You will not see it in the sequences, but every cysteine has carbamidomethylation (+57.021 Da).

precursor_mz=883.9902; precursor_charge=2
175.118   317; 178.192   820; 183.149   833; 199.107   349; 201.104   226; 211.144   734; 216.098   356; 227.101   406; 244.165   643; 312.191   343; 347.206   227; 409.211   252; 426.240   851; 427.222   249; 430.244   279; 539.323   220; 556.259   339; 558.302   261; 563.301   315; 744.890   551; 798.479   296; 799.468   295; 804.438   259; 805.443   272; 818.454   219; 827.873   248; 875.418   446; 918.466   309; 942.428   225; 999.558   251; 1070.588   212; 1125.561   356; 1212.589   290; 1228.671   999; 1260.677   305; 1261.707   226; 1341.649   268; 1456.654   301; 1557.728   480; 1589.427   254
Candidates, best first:
1. PLTNLGTATLNIQWPK	almost certain
Modified residues: none
Chemical formula: C81H131N21O23
Monoisotopic mass: 1765.9727 Da
Mass error: -3.9 ppm
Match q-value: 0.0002
Protein: Integrin alpha-6 (ITGA6, P23229)
Location: 881-896
Measured neutral mass: 1765.966 Da
Order not shown by the fragments: P1-L2, N4-L5, G6-T7, T9-I12, P15-K16
Marked peaks:
* 183.149 = a2
* 211.144 = b2
* 244.165 = y2
* 312.191 = b3
* 409.211 = b4-NH3
* 430.244 = y3
* 558.302 = y4
* 999.558 = y8
* 1070.588 = y9
* 1228.671 = y11

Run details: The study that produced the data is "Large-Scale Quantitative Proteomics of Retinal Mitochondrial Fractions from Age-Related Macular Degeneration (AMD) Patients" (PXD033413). The sample under study is from Homo sapiens. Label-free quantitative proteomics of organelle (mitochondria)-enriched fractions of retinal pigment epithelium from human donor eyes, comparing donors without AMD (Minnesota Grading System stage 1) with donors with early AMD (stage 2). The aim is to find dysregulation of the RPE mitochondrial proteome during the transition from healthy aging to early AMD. Sample conditions: material: retinal pigment epithelium, organelle-enriched fraction; clinical group: early AMD (Minnesota Grading System stage 2). The proteins were cleaved with trypsin. Which instrument? Orbitrap Fusion Lumos.